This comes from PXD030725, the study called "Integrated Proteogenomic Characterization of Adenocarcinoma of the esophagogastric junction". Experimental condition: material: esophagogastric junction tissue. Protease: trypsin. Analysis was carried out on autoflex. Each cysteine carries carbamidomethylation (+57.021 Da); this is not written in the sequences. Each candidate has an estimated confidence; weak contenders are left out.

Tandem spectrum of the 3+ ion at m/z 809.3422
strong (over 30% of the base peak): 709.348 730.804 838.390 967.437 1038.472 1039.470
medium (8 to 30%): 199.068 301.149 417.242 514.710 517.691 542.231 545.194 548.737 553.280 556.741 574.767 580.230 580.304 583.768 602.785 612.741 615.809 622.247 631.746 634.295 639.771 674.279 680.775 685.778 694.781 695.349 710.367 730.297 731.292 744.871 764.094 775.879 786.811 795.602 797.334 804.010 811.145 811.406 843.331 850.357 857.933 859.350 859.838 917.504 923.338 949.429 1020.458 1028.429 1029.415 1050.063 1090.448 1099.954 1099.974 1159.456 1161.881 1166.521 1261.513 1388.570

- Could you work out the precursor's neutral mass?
  Computed: 2425.005 Da. Method: (m/z − 1.00728) × 3.

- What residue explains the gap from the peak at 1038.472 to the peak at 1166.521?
  A difference of 128.049 is observed; it matches glutamine (Q), residue mass 128.059.

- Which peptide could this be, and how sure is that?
  * DLSEMHEWMTQAEEEYLER [high, 99%]

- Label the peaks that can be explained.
  y(3)+ at 417.242, y(4)+ at 580.304, y(5)+ at 709.348, y(6)+ at 838.390, y(7)+ at 967.437, y(8)+ at 1038.472, y(9)+ at 1166.521, y(9)++ at 583.768, y(10)++ at 634.295, b(8)+ at 1028.429, b(8)++ at 514.710, b(9)+ at 1159.456, b(9)++ at 580.230, b(11)+ at 1388.570, b(11)++ at 694.781, b(12)++ at 730.297, b(14)++ at 859.350, y(7)-H2O+ at 949.429, y(8)-H2O+ at 1020.458, y(9)-H2O++ at 574.767, y(17)-H2O++ at 1090.448, b(11)-H2O++ at 685.778, int TQA at 301.149, y(8)+ isotope at 1039.470